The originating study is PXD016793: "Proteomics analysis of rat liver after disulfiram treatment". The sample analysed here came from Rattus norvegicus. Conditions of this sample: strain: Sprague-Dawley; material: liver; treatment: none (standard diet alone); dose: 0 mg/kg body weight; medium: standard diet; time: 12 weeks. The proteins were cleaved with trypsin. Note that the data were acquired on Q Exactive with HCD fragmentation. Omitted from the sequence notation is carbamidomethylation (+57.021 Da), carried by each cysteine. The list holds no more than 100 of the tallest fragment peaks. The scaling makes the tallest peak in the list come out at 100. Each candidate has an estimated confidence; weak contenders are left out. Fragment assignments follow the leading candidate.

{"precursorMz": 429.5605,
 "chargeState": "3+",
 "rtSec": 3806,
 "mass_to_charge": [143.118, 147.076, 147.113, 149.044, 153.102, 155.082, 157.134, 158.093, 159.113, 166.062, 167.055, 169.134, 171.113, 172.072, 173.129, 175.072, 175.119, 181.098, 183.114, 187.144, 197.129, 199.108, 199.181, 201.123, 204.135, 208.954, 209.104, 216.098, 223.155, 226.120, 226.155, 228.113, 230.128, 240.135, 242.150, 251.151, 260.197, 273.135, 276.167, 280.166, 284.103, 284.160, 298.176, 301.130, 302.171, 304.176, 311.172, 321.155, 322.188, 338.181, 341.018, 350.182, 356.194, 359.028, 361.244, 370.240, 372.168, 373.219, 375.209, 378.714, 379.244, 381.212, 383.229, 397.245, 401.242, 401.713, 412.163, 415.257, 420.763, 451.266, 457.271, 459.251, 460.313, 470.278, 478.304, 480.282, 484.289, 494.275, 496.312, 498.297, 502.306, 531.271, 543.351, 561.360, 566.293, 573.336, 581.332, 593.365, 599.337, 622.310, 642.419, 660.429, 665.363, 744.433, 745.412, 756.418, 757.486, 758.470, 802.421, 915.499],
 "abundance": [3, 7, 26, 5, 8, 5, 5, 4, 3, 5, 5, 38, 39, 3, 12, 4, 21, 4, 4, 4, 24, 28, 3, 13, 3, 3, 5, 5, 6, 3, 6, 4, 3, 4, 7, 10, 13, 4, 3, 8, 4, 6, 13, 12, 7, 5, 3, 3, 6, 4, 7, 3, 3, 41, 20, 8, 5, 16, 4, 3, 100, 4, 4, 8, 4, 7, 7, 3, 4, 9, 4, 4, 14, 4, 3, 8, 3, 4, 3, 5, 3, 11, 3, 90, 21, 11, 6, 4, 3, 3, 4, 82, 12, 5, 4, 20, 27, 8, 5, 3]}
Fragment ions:
175.119	y1
338.181	y2
451.266	y3
566.293	y4
665.363	y5
802.421	y6
401.713	y6^2
915.499	y7
301.130	b2
372.168	b3
622.310	b5
158.093	y1-17
321.155	y2-17
273.135	a2
Best match: YHAIHVDIYR [probable]
Theoretical neutral mass: 1285.6568 Da
Precursor mass error: +2.3 ppm
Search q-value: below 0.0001
Likely also present: TPVTVTLK (2+), giving y1 147.113, b2 199.108, y2 260.197, b3 298.176, y3 361.244, y4 460.313, y5 561.360, b6 599.337, y6 660.429, y7 757.486